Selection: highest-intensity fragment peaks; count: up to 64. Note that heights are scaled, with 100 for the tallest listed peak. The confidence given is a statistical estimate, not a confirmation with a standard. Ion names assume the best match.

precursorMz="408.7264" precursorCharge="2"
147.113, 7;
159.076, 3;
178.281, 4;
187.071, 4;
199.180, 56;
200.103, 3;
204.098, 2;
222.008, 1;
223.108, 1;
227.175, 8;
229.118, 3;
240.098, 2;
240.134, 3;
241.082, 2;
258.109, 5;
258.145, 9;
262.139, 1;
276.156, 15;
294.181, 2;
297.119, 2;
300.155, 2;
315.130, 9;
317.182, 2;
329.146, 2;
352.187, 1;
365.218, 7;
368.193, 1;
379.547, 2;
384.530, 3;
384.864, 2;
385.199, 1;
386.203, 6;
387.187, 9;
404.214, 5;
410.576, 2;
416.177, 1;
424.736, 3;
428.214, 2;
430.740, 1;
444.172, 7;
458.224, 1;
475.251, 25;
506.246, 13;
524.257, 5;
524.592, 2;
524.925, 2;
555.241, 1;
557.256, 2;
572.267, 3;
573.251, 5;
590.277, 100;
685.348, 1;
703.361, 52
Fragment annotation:
| m/z | ion |
|---|---|
| 147.113 | y1 |
| 276.156 | y2 |
| 404.214 | y3 |
| 475.251 | y4 |
| 590.277 | y5 |
| 703.361 | y6 |
| 352.187 | y6^2+ |
| 227.175 | b2 |
| 258.145 | y2-H2O |
| 386.203 | y3-H2O |
| 387.187 | y3-NH3 |
| 458.224 | y4-NH3 |
| 572.267 | y5-H2O |
| 573.251 | y5-NH3 |
| 685.348 | y6-H2O |
| 199.180 | a2 |
| 159.076 | internal DA-CO |
| 187.071 | internal DA |
| 200.103 | internal AQ |
| 229.118 | internal ID |
| 240.098 | internal QE-H2O |
| 258.109 | internal QE |
| 300.155 | internal IDA |
| 315.130 | internal DAQ |
| 329.146 | internal AQE |
| 428.214 | internal IDAQ |
| 444.172 | internal DAQE |
Proposed peptide: IIDAQEK, probability 99%
Mods: none; Calculated monoisotopic mass: 815.4389 Da; Matched intensity: 83%; Cleavages seen: 6 of 6; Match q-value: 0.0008; Observed mass: 815.438 Da

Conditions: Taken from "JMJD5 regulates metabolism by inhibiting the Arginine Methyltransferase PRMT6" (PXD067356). The study's record names Homo sapiens and Mus musculus. Sample conditions: genotype: JMJD5 catalytically dead mutant. Digest: trypsin. MS/MS on Orbitrap Fusion Lumos, fragmentation by HCD.